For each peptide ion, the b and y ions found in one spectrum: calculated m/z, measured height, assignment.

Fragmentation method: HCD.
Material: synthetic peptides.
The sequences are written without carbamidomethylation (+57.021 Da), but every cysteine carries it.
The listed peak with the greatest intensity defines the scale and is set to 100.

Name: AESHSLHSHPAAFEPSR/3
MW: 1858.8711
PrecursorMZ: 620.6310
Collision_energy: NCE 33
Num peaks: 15
175.119 16 y1
201.087 10 b2
359.204 27 y3
437.725 43 y8++
493.726 20 b9++
549.770 16 y10++
625.294 11 b6
635.315 15 y5
706.352 35 y6
718.357 34 y13++
762.353 10 b7
777.389 35 y7
874.442 100 y8
986.444 11 b9
1011.501 12 y9

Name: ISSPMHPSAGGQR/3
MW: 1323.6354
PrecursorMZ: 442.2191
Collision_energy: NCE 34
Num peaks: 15
175.119 8 y1
201.123 4 b2
336.675 5 y7++
405.204 12 y8++
417.220 5 y4
470.725 1 y9++
488.258 6 y5
519.251 6 y10++
562.767 2 y11++
575.290 9 y6
606.283 2 y12++
672.342 100 y7
809.401 16 y8
940.442 5 y9
1037.495 2 y10

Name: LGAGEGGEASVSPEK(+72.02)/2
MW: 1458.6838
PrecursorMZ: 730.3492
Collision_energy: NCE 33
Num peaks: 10
171.113 1 b2
219.134 1 y1
242.150 64 b3
348.177 100 y2
485.235 1 b6
488.235 3 y9++
671.299 5 b8
742.337 7 b9
829.369 10 b10
928.437 1 b11

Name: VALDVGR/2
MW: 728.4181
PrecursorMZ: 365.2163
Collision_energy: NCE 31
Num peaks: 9
171.113 66 b2
175.119 21 y1
232.140 11 y2
284.197 26 b3
331.209 58 y3
399.224 78 b4
446.236 50 y4
559.320 100 y5
630.357 59 y6

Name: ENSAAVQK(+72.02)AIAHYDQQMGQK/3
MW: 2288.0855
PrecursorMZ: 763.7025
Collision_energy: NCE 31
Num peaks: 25
147.113 73 y1
244.093 49 b2
275.171 7 y2
331.125 34 b3
332.193 44 y3
360.179 6 y6++
463.233 28 y4
567.753 18 y9++
591.292 34 y5
603.272 6 y10++
659.814 8 y11++
695.333 40 y12++
719.350 44 y6
795.391 35 y13++
834.377 28 y7
859.420 85 y14++
908.954 100 y15++
944.473 66 y16++
971.479 11 b9
979.991 25 y17++
1023.507 18 y18++
1134.500 46 y9
1205.537 40 y10
1318.621 9 y11
1589.774 6 y13

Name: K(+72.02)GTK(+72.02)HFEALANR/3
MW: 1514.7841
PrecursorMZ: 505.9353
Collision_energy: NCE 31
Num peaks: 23
175.119 100 y1
258.145 20 b2
289.162 8 y2
348.687 34 b5++
360.199 44 y3
422.222 7 b6++
473.283 34 y4
479.249 33 y8++
486.743 5 b7++
522.261 35 b8++
544.320 61 y5
559.309 15 b4
578.803 2 b9++
579.307 40 y9++
614.322 3 b10++
629.831 17 y10++
658.341 51 y11++
673.363 58 y6
696.367 16 b5
820.431 43 y7
957.490 3 y8
1043.516 2 b8
1156.600 1 b9

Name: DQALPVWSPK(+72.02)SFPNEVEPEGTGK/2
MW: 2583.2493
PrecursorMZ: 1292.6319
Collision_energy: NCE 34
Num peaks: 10
204.134 10 y2
244.093 98 b2
315.130 100 b3
362.203 11 y4
428.214 15 b4
588.299 82 y6
717.341 15 y7
1156.548 37 y11
1303.616 13 y12
1390.649 10 y13

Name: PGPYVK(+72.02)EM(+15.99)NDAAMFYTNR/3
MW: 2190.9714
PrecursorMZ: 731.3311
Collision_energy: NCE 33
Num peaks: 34
155.081 10 b2
175.119 20 y1
252.134 4 b3
289.162 6 y2
350.674 2 y5++
357.695 2 b6++
390.210 26 y3
415.198 41 b4
416.195 10 y6++
422.216 1 b7++
495.734 1 b8++
514.266 63 b5
552.755 1 b9++
553.273 70 y4
601.767 4 y10++
610.269 13 b10++
645.787 4 b11++
681.306 1 b12++
700.341 100 y5
714.382 57 b6
831.382 81 y6
843.425 19 b7
902.419 72 y7
973.456 35 y8
990.460 8 b8
1088.483 11 y9
1104.503 3 b9
1202.526 10 y10
1219.530 10 b10
1290.567 3 b11
1349.561 1 y11
1361.604 9 b12
1478.604 1 y12
1492.645 1 b13

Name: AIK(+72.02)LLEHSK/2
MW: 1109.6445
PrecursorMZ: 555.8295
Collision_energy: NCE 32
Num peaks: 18
147.113 28 y1
185.128 50 b2
234.145 33 y2
307.169 1 y5++
371.204 52 y3
385.245 81 b3
463.769 63 y7++
482.777 1 b8++
498.329 12 b4
500.246 46 y4
520.311 62 y8++
611.413 4 b5
613.330 73 y5
726.414 100 y6
740.455 8 b6
877.514 2 b7
926.531 90 y7
964.546 1 b8

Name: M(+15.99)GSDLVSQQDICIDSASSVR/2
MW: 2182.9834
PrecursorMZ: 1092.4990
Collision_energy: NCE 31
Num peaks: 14
175.119 56 y1
205.064 20 b2
274.187 16 y2
361.219 19 y3
407.123 51 b4
448.251 42 y4
519.289 15 y5
520.207 100 b5
606.321 48 y6
619.276 26 b6
721.348 43 y7
834.366 10 b8
834.432 41 y8
962.425 6 b9